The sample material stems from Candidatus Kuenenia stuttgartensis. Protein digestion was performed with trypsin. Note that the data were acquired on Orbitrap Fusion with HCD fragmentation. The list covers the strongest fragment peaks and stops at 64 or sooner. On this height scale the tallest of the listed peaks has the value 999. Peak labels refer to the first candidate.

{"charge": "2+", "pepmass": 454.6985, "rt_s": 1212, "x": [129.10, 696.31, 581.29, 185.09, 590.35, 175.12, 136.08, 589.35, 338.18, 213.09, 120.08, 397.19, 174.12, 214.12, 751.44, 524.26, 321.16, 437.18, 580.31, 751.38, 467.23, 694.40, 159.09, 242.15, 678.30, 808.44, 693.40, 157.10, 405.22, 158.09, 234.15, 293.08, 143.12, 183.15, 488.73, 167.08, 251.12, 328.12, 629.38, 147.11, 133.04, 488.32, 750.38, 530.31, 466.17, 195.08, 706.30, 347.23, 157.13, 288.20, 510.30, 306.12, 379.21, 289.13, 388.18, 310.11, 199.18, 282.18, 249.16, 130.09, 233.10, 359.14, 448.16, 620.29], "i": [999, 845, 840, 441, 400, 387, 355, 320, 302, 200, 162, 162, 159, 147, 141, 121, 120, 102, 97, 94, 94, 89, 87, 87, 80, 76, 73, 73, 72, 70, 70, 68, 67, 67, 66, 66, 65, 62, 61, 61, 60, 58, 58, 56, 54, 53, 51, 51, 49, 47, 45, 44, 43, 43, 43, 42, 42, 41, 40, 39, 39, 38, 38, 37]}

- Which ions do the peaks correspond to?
  175.12 y1 +R; 338.18 y2 +Y; 524.26 y3 +W; 581.29 y4 +G; 696.31 y5 +D; 397.19 y6(2+) +P; 213.09 b2 +DP; 328.12 b3 +D; 158.09 y1-17; 321.16 y2-17; 678.30 y5-18; 388.18 y6-18(2+); 195.08 b2-18; 310.11 b3-18; 185.09 a2; 359.14 int. DGW; 136.08 immonium Y; 159.09 immonium W

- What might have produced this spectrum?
  DPDGWYR - 0.99

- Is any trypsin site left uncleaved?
  The peptide contains none.

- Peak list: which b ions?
  b2 and b3.